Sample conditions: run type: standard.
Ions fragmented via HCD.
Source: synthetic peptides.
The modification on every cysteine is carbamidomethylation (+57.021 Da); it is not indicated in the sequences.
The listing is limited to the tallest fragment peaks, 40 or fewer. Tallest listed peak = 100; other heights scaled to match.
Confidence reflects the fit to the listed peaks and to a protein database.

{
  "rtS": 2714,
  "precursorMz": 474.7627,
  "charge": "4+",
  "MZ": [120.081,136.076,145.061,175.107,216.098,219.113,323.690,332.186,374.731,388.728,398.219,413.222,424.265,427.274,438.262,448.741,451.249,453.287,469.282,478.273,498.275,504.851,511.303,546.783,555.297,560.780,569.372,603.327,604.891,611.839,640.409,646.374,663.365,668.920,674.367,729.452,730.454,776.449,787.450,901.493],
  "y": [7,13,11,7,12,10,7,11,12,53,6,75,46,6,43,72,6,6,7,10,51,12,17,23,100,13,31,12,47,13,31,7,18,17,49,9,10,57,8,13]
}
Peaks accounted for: 120.081 is F immonium; 136.076 is Y immonium; 398.219 is b3; 413.222 is y6^2; 448.741 is y7^2; 451.249 is b7^2; 498.275 is y8^2; 511.303 is b4; 546.783 is y9-NH3^2; 555.297 is y9^2; 603.327 is y10-NH3^2; 611.839 is y10^2; 646.374 is a5; 674.367 is b5; 787.450 is b6; 901.493 is b7
Ranking:
  IHFLYLNVAPSRYFR	99%
Formula: C92H134N24O20 | Calculated mass: 1895.0206 Da | Share of listed intensity explained: 49%